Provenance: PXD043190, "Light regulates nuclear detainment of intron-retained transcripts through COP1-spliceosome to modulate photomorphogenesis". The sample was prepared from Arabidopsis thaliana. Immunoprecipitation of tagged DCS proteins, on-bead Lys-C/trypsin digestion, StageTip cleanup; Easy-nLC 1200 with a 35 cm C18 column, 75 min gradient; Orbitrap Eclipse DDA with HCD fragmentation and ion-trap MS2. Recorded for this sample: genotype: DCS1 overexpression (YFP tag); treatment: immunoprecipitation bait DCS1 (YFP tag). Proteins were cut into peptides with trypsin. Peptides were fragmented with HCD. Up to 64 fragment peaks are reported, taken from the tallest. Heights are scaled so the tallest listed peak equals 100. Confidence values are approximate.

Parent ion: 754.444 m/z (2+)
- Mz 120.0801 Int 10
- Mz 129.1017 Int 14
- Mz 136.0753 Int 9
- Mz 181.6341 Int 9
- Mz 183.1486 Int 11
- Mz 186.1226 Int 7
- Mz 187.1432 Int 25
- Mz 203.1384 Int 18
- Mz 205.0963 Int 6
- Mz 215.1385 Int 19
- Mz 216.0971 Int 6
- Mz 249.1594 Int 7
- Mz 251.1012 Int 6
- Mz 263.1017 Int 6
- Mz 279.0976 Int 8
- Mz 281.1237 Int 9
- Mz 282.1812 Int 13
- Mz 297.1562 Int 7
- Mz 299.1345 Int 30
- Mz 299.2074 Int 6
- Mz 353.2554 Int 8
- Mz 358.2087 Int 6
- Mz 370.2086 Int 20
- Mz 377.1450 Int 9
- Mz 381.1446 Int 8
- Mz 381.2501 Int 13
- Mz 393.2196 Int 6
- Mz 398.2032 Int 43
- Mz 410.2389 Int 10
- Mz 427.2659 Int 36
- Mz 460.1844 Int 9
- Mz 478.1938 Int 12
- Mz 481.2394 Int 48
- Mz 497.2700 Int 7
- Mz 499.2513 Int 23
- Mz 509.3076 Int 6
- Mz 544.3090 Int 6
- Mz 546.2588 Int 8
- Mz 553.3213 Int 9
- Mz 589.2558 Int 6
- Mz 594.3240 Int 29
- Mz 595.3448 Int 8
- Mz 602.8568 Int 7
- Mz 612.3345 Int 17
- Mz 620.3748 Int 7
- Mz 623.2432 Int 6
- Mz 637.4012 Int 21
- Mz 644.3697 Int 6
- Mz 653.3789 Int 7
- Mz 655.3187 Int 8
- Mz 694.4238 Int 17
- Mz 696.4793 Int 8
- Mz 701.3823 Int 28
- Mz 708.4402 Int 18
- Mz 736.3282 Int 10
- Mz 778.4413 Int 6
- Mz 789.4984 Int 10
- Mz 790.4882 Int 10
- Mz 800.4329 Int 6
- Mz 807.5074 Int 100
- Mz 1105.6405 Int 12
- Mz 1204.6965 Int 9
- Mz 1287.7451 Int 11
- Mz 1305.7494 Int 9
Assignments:
203.1384,y2 +IA
701.3823,y7
299.2074,b3 +IGK
427.2659,b4 +Q
637.4012,b6 +PI
708.4402,b7 +A
807.5074,b8 +V
1105.6405,b11 +PSN
553.3213,b11(2+)
1204.6965,b12 +V
602.8568,b12(2+)
1305.7494,b13 +T
653.3789,b13(2+)
282.1812,b3-NH3
410.2389,b4-NH3
620.3748,b6-NH3
789.4984,b8-H2O
790.4882,b8-NH3
1287.7451,b13-H2O
644.3697,b13-H2O(2+)
281.1237,PSN-H2O internal
299.1345,PSN internal
381.2501,PIAV internal
398.2032,VPSN internal
499.2513,PSNVT internal
612.3345,PSNVTI internal
Assignment: IGKQPIAVPSNVTIA
Match confidence: 99%
Calculated mass: 1506.8770 Da; Matched intensity: 54%; Bond coverage: 8 of 14; Residues whose order the peaks leave open: I1-K3, P5-I6, P9-N11, I14-A15